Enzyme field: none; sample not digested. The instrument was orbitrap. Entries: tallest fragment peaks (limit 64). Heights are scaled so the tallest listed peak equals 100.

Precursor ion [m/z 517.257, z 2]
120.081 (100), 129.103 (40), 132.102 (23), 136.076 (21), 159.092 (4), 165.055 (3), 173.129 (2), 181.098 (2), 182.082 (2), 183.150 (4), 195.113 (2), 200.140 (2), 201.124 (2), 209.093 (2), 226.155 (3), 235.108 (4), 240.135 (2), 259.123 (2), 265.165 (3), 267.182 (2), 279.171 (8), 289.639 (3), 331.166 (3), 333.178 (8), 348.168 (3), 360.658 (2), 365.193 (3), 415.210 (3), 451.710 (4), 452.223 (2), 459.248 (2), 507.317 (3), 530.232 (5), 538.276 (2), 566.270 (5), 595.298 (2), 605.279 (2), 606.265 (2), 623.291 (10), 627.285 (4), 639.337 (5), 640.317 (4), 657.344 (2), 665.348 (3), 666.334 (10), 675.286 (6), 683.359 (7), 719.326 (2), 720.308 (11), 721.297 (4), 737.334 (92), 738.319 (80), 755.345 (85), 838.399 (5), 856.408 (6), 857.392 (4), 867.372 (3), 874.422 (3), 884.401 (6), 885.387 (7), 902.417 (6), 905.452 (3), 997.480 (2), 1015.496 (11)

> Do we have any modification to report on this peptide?
None to report.

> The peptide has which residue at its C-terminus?
Residue: leucine or isoleucine (L/I).

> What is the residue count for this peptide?
Residues: 9.

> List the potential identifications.
QPRSNGDFL (secure, 99%)

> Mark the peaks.
ion	m/z
y(1)	132.102
y(2)	279.171
y(8)	905.452
b(6)	640.317
b(7)	755.345
b(8)	902.417
b(8)++	451.710
b(2)-NH3	209.093
b(3)-NH3	365.193
b(4)-NH3	452.223
b(5)-NH3	566.270
b(6)-NH3	623.291
b(7)-H2O	737.334
b(7)-NH3	738.319
b(8)-H2O	884.401
b(8)-NH3	885.387
a(8)	874.422
int. PRSNGD	627.285
immonium F	120.081

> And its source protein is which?
Protein EVI2A (EVI2A, P22794), residues 176 to 184.